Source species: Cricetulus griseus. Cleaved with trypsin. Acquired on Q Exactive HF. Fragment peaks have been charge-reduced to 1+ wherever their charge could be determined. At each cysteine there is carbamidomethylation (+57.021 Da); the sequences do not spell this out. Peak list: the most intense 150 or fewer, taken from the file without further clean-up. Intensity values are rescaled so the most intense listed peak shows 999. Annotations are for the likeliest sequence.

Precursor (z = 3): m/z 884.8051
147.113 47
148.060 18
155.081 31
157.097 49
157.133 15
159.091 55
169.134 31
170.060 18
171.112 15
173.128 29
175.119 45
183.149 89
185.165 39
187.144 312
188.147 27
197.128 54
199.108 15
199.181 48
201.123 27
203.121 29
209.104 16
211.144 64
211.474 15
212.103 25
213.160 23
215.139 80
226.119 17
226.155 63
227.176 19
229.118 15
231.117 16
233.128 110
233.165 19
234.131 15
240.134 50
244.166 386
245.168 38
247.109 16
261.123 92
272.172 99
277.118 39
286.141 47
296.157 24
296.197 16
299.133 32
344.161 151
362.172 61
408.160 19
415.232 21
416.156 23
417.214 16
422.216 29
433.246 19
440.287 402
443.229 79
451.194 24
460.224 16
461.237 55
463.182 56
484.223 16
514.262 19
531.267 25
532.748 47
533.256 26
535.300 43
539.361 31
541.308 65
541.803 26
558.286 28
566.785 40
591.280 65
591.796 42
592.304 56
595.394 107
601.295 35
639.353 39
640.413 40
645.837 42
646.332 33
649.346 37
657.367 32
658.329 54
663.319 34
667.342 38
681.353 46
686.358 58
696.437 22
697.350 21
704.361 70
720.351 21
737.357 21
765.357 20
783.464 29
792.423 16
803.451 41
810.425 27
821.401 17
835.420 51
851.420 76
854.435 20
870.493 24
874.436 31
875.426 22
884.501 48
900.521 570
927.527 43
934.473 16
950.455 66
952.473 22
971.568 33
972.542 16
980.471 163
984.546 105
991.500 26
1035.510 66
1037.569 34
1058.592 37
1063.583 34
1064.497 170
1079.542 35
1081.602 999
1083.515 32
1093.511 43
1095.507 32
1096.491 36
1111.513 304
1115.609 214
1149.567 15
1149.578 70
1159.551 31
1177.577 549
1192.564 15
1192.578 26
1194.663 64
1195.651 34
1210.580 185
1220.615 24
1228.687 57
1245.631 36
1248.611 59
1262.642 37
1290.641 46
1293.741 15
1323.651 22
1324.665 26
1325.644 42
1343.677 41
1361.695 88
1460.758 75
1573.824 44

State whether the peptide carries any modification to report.
Modifications to report: none.

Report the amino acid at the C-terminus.
Lysine [K].

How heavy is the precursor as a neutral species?
Mass (neutral) 2651.393 Da, computed as (m/z − 1.00728) × 3.

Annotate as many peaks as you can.
y1 (147.113), a2 (187.144), a2 13C (188.147), b2-H2O (197.128), b2 (215.139), y2-H2O (226.155), y2 (244.166), y2 13C (245.168), int. VPV (296.197), int. PYT-H2O (344.161), int. PYT (362.172), int. FEM (408.160), y4 (440.287), int. IPYS (461.237), int. PYSD (463.182), y5 (539.361), int. PYSDK (591.280), b11²⁺ (663.319), int. PYSDKL (704.361), y8 (900.521), y9 (971.568), y10 (1058.592), y11 (1115.609), b10-NH3 (1177.577), y12 (1228.687), b11 (1325.644)

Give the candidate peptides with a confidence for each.
TIPYSDKLFEMVLGSAPYTVPVPK
Match confidence: very strong